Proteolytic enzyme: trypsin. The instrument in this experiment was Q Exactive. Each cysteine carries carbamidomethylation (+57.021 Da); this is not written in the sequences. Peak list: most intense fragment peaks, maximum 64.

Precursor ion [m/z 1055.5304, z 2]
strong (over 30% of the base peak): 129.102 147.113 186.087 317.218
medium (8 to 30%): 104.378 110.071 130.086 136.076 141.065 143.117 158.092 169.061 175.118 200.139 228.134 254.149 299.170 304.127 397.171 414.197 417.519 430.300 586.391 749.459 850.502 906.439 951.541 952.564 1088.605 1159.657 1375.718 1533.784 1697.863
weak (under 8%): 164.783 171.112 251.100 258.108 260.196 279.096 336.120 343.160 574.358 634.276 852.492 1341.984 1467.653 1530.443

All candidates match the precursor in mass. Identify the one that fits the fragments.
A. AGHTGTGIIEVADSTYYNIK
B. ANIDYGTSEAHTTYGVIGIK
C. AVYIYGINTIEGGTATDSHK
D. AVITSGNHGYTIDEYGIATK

B, i.e. ANIDYGTSEAHTTYGVIGIK.

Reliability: near certain
Labelled peaks: 110.071 Imm-H, 129.102 y1-H2O, 130.086 y1-NH3, 136.076 Imm-Y, 143.117 internal IG-CO, 147.113 y1, 158.092 a2, 169.061 b2-NH3, 171.112 internal IG, 186.087 b2, 200.139 internal NI-CO, 228.134 internal NI, 251.100 internal DY-CO, 260.196 y2, 279.096 internal DY, 299.170 b3, 317.218 y3, 336.120 internal DYG, 343.160 internal NID, 397.171 b4-NH3, 414.197 b4, 430.300 y4, 586.391 y6, 634.276 b6, 749.459 y7, 850.502 y8, 906.439 y17²⁺, 951.541 y9, 1088.605 y10, 1159.657 y11, 1375.718 y13, 1533.784 y15